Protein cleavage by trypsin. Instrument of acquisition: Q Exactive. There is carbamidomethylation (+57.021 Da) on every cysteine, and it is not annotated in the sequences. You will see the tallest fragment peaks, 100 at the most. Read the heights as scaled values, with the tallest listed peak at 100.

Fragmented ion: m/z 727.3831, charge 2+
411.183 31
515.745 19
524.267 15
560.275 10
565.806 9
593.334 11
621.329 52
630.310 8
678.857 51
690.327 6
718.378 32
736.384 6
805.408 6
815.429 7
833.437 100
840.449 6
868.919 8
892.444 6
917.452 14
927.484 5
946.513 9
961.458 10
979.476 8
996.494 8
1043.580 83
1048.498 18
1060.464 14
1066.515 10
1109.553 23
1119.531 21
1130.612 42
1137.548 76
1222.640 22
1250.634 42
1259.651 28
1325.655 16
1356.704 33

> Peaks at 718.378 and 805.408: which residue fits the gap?
Observed difference: 87.030. Matching residue: serine (S). Residue mass: 87.032.

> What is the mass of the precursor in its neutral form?
First m/z − 1.00728, then × 2: 1452.752 Da.

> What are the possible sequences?
PPESPLPSSSSALGK (very high, 99%)

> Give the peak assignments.
411.183 (b(4)) | 565.806 (y(12)^2) | 593.334 (a(6)) | 621.329 (b(6)) | 678.857 (y(14)^2) | 718.378 (b(7)) | 736.384 (y(8)) | 805.408 (b(8)) | 815.429 (y(9)-18) | 833.437 (y(9)) | 892.444 (b(9)) | 946.513 (y(10)) | 961.458 (b(10)-18) | 979.476 (b(10)) | 1043.580 (y(11)) | 1048.498 (b(11)-18) | 1066.515 (b(11)) | 1109.553 (a(12)) | 1119.531 (b(12)-18) | 1130.612 (y(12)) | 1137.548 (b(12)) | 1222.640 (a(13)) | 1250.634 (b(13)) | 1259.651 (y(13)) | 1356.704 (y(14))